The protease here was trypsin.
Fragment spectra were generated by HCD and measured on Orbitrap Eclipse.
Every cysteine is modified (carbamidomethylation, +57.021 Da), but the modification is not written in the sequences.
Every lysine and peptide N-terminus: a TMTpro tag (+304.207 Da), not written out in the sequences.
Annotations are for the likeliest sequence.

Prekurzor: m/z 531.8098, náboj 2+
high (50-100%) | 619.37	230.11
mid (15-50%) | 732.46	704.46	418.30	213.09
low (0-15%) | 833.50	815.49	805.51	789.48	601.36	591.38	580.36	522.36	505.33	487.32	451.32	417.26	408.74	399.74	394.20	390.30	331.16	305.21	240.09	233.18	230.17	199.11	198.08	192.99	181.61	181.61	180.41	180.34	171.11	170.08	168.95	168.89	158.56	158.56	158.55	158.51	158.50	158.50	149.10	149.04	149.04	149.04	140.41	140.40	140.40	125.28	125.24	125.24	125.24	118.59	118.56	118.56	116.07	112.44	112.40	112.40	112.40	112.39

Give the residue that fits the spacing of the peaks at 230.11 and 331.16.
The step is 101.05; threonine (T) has residue mass 101.05 and matches it.

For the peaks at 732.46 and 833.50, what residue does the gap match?
The peaks are 101.04 apart, matching threonine (T) with residue mass 101.05.

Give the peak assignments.
internal-TP-CO (171.11), internal-TP (199.11), y2-NH3 (213.09), y2 (230.11), tag ion (305.21), y3 (331.16), a1 (390.30), b1 (418.30), b2-H2O (487.32), b2 (505.33), a3 (591.38), b3-H2O (601.36), b3 (619.37), a4 (704.46), b4 (732.46), a5 (805.51), b5-H2O (815.49), b5 (833.50)

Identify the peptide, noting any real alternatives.
1. LSNITPN (prob. 90%)

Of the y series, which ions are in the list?
y2 and y3.